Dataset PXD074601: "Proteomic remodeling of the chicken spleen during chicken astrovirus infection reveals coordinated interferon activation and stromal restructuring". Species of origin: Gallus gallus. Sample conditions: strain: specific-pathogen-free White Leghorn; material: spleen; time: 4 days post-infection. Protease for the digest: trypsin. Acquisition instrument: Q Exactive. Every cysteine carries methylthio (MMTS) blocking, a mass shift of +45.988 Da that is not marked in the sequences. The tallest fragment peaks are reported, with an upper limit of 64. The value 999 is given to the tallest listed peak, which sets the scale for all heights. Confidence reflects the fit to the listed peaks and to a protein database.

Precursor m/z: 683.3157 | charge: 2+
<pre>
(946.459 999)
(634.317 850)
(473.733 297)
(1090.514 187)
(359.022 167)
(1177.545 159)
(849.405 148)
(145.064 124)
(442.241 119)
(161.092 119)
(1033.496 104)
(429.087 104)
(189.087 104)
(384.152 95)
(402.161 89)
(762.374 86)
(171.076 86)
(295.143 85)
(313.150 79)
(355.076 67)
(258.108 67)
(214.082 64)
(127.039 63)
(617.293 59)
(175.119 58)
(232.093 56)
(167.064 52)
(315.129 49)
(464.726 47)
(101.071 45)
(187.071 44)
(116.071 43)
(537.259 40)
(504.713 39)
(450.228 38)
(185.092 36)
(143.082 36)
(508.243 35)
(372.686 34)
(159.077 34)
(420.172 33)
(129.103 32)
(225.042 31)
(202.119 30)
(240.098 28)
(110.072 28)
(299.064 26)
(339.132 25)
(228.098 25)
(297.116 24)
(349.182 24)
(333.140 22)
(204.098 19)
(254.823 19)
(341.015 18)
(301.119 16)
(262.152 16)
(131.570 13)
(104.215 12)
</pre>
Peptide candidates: {"TSSGSPSQPSTSSR": "99%"}
Explained intensity: 74% | Species: Gallus gallus | Residues whose order the peaks leave open: T1-S2
Peak annotations: {"101.071": "imm. Q", "161.092": "a2", "171.076": "b2-H2O", "175.119": "y1", "185.092": "internal SP", "189.087": "b2", "214.082": "internal SSG-H2O", "232.093": "internal SSG", "258.108": "b3-H2O", "262.152": "y2", "313.150": "internal PSQ", "315.129": "b4-H2O", "333.140": "b4", "349.182": "y3", "372.686": "y7-H2O++", "402.161": "b5-H2O", "420.172": "b5", "450.228": "y4", "464.726": "y9-H2O++", "473.733": "y9++", "508.243": "y10-H2O++", "537.259": "y5", "617.293": "y6-NH3", "634.317": "y6", "762.374": "y7", "849.405": "y8", "946.459": "y9", "1033.496": "y10", "1090.514": "y11", "1177.545": "y12"}